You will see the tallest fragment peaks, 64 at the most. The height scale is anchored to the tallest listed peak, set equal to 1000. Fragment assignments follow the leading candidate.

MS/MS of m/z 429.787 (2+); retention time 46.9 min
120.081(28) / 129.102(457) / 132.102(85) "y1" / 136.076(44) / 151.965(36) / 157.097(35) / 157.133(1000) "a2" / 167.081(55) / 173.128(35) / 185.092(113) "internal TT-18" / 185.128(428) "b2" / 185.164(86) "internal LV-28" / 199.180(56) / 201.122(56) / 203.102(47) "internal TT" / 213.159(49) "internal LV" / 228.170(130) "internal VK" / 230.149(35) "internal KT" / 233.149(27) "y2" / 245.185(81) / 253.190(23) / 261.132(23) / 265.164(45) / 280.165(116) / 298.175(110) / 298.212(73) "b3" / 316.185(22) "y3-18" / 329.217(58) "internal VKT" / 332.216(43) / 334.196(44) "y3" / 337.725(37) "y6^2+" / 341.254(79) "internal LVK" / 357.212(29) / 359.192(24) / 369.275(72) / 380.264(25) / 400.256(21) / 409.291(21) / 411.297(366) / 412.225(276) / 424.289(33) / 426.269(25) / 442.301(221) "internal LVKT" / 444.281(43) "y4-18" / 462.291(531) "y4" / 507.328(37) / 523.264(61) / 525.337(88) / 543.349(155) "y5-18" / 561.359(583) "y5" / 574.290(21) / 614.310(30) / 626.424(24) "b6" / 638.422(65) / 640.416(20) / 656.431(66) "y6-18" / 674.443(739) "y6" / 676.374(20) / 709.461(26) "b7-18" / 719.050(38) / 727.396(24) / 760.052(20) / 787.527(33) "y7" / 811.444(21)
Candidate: ALLVKTTL
Match probability: 99%
Modified residues: none; Formula: C40H75N9O11; Theoretical neutral mass: 857.5586 Da; Explained intensity: 65%; Bond coverage: 7 of 7; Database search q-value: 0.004; Protein's organism: Homo sapiens

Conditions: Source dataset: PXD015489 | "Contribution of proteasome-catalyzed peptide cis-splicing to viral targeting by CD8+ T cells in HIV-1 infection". The sample was obtained from Homo sapiens. Sample details: strain: C8166; material: T cell line cells; treatment: HIV-1 IIIB infection; extract: HLA class I-bound peptides (W6/32 immunoprecipitation). Protease treatment was omitted before the peptides were measured. Measurements were performed with Orbitrap Fusion Lumos as the instrument.